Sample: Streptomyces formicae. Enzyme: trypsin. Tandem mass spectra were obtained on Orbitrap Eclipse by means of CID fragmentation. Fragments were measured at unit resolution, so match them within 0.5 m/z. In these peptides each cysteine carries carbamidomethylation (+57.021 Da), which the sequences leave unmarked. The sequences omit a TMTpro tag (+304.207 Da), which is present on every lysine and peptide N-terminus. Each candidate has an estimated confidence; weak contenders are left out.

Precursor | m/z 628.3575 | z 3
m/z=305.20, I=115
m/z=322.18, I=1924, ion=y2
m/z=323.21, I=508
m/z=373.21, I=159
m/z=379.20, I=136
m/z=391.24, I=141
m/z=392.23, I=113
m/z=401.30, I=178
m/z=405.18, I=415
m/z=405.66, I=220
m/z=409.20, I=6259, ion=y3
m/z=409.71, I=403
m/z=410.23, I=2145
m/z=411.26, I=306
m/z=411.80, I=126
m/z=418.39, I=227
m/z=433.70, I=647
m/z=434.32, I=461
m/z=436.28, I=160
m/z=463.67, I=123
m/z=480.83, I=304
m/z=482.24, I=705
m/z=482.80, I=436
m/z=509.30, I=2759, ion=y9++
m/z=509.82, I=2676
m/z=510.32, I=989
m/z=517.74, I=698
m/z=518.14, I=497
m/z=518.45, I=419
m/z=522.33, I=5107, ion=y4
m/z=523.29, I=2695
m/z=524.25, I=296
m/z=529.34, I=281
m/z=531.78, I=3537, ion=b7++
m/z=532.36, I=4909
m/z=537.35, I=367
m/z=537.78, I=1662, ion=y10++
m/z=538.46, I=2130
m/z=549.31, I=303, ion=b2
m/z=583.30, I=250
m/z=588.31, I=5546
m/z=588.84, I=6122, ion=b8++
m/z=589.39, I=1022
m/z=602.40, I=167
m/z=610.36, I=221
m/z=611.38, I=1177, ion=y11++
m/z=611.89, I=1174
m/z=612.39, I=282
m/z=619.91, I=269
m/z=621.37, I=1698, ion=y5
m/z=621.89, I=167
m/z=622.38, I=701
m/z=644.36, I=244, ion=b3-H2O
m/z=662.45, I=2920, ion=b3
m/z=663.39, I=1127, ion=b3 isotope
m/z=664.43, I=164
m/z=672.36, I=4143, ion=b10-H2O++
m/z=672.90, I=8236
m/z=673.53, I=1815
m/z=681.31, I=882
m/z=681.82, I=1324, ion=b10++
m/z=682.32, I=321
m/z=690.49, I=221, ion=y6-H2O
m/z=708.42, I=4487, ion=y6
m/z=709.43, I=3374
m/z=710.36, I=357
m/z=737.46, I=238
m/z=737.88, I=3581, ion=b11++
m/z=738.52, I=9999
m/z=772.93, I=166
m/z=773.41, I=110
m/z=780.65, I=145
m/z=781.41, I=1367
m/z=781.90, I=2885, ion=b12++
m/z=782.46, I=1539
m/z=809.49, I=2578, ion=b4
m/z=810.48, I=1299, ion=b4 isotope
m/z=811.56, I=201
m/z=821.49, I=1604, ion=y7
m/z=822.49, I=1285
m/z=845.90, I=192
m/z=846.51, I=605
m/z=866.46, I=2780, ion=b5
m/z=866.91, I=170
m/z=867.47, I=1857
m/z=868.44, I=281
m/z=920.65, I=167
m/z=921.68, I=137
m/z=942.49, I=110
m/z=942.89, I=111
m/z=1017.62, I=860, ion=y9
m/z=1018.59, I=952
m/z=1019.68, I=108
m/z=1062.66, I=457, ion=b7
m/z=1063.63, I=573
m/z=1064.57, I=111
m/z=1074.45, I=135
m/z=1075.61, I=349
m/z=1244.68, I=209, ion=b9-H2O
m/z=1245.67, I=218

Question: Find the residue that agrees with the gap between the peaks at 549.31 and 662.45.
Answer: Measured gap 113.14 versus residue mass 113.08: a match to leucine or isoleucine (L/I).

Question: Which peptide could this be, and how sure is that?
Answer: DEIFGPVLSVLSFR
Reliability: 0.99

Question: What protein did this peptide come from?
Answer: Aldehyde dehydrogenase (KY5_5045c, A0A291QF28), residues 389 to 402.

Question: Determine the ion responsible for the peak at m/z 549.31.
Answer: The identity of the m/z 549.31 peak is b2: the first 2 residues (DE), charge 1+.